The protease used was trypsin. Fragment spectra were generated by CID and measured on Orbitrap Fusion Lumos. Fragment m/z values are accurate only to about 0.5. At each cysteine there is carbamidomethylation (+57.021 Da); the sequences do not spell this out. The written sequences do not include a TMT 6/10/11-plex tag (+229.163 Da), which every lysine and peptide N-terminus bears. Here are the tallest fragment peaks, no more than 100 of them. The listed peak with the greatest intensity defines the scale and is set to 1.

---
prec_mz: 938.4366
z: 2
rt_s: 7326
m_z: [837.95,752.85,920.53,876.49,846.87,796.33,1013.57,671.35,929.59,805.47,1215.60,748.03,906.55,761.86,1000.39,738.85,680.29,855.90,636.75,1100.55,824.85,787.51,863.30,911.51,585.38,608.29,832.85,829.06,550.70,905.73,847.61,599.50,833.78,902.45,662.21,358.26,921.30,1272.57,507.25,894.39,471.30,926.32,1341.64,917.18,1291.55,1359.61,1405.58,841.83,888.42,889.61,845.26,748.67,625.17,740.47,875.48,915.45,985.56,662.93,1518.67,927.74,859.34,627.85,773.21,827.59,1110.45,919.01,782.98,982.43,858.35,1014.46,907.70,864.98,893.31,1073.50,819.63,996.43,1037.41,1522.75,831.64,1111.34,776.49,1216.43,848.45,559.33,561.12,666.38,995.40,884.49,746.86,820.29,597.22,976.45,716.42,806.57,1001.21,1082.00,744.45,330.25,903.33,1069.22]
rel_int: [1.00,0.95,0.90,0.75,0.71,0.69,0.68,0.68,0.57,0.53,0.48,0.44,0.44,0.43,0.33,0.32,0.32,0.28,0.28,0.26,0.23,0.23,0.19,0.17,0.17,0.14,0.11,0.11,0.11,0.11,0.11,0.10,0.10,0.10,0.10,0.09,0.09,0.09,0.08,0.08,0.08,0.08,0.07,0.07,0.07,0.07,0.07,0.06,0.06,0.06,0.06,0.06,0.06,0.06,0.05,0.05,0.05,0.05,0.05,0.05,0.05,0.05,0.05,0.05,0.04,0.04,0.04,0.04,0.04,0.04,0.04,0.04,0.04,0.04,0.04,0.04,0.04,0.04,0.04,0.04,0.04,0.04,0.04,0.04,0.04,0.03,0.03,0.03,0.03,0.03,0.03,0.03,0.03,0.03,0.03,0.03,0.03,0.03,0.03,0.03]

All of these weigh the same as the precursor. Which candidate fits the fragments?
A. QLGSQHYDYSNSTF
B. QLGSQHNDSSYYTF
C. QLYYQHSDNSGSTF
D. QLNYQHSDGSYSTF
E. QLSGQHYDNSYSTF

D, i.e. QLNYQHSDGSYSTF. b and y ion matches: 10 for A, 8 for B, 8 for C, 24 for D and 14 for E.

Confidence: confident, 99%
Marked peaks: 330.25 a1, 358.26 b1, 471.30 b2, 550.70 b7^2+, 585.38 b3, 608.29 b8^2+, 680.29 b10^2+, 761.86 b11^2+, 805.47 b12^2+, 845.26 y8-H2O, 855.90 b13^2+, 863.30 y8, 876.49 b5, 929.59 p-H2O^2+, 982.43 y9-H2O, 985.56 a6, 996.43 b6-NH3, 1000.39 y9, 1001.21 y9 isotope, 1013.57 b6, 1014.46 b6 isotope, 1100.55 b7, 1110.45 y10-H2O, 1215.60 b8, 1216.43 b8 isotope, 1272.57 b9, 1291.55 y11, 1341.64 b10-H2O, 1359.61 b10, 1405.58 y12, 1518.67 y13, 1522.75 b11